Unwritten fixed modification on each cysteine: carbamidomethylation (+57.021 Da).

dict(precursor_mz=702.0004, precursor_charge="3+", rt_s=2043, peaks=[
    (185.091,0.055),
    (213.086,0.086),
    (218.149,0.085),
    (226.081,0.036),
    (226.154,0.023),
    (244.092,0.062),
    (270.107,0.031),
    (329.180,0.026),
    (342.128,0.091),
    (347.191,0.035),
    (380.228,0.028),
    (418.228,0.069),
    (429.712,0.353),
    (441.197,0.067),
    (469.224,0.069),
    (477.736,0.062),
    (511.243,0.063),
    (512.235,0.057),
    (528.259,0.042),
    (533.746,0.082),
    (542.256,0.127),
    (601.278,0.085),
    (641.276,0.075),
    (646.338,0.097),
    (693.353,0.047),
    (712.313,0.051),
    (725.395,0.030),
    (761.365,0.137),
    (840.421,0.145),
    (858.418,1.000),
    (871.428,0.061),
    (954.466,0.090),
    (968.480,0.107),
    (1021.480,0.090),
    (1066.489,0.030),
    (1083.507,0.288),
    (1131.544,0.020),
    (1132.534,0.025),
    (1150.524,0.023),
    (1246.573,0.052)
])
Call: DPGPKPTFNEYPDEVAEAK
ID confidence: secure, 99%
Modified residues: none
Formula: C94H138N22O33
Mass error: -0.1 ppm
Explained intensity: 89%
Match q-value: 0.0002
Neutral mass: 2102.979 Da
Order taken from the database: D1-P2, P4-T7, E14-V15, A18-K19
Marked peaks:
a2: 185.091
b2: 213.086
y2: 218.149
internal-NE-H2O: 226.081
internal-PK: 226.154
internal-NE: 244.092
b3: 270.107
y3-H2O: 329.180
internal-PDE: 342.128
y3: 347.191
internal-PGPK: 380.228
y4: 418.228
y8^2+: 429.712
internal-PDEV: 441.197
b9-NH3^2+: 469.224
b9^2+: 477.736
y9^2+: 511.243
internal-PDEVA: 512.235
b10-NH3^2+: 533.746
b10^2+: 542.256
internal-PDEVAE: 641.276
y6: 646.338
b7: 693.353
y7: 761.365
b8: 840.421
y8: 858.418
b9: 954.466
y9: 1021.480
b10-NH3: 1066.489
b10: 1083.507
y10: 1150.524
b11: 1246.573

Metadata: Taxon: Mycolicibacterium smegmatis. FLAG pull-downs were used to find interaction partners of the essential transcription factor CarD and of ApeB in Mycobacterium smegmatis. Eluates from CarD-FLAG, ApeB-FLAG and untagged wild-type strains were analysed at exponential and stationary growth phase, one run each. Sample details: material: cells; genotype: CarD-FLAG; treatment: anhydrotetracycline induction; dose: 1 ng/mL anhydrotetracycline; time: exponential phase (6 h); medium: Middlebrook 7H9 with 0.2% glycerol and 0.05% Tween 80; extract: anti-FLAG immunoprecipitation eluate. Digestion of the proteins employed trypsin. Instrument: Orbitrap Fusion Lumos (fragmentation by HCD).